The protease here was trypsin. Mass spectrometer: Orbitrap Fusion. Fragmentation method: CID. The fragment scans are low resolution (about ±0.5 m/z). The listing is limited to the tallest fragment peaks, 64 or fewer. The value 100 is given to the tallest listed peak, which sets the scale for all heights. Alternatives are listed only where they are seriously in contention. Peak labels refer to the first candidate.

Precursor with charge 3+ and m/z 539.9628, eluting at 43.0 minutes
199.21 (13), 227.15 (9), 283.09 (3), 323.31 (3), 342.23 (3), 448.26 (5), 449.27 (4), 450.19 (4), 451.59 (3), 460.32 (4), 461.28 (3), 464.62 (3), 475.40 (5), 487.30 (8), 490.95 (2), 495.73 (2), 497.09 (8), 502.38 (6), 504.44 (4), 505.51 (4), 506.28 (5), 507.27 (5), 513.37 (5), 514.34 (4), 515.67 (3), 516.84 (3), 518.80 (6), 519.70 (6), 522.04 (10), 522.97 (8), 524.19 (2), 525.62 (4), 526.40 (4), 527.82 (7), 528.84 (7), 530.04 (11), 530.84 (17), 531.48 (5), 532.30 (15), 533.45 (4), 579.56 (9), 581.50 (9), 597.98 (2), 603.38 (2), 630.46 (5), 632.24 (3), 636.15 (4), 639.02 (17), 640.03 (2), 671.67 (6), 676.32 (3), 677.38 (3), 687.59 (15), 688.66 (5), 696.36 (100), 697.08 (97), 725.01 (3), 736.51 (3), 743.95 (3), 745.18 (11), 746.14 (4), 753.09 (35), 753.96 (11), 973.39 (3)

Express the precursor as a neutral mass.
With 1.00728 as the proton mass, (m/z − 1.00728) × 3 = 1616.867 Da.

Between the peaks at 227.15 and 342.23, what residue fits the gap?
A residue mass of 115.03, that of aspartate (D), matches the observed gap of 115.08.

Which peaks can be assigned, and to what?
mz,ion
475.40,y_4
532.30,y_5
581.50,y_10^2
639.02,y_11^2
696.36,y_12^2
753.09,y_13^2
227.15,b_2
342.23,b_3
973.39,b_8
487.30,b_8^2
736.51,b_13^2
687.59,y_12-H2O^2
199.21,a_2
533.45,y_5 13C

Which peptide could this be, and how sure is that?
* LLDDMQKELGEAKK	0.99